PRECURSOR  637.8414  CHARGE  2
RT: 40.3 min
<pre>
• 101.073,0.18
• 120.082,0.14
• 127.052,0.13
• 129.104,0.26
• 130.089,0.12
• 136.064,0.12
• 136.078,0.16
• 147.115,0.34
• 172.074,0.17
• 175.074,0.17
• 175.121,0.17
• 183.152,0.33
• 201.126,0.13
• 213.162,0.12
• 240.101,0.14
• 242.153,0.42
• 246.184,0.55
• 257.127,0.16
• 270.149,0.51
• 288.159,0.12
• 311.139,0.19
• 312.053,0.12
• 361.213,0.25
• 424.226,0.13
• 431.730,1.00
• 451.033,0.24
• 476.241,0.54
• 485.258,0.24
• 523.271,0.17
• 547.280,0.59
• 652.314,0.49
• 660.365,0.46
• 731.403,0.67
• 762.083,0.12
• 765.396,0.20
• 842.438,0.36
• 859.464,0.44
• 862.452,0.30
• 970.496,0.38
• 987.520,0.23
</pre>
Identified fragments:
m/z 147.12: y1 +K
m/z 731.40: y7
m/z 842.44: b8
m/z 970.50: b9 +Q
m/z 130.09: y1-NH3
m/z 288.16: a3
What it could be:
  DVTIDQLGQASK [0.90]
Modified residues: none
Formula: C53H91N15O21
Calculated monoisotopic mass: 1273.6514 Da
Error: +13.2 ppm
Intensity explained: 17%
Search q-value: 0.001
Observed mass: 1273.668 Da
Order not fixed by the main ion series: D1-D5, Q6-G8, A10-S11

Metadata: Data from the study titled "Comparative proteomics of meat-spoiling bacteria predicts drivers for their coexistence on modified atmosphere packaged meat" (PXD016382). Conditions of this sample: material: bacterial cells; medium: meat simulation medium; time: exponential growth phase. Protein digestion was performed with trypsin. Note that the data were acquired on Q Exactive HF-X with HCD fragmentation.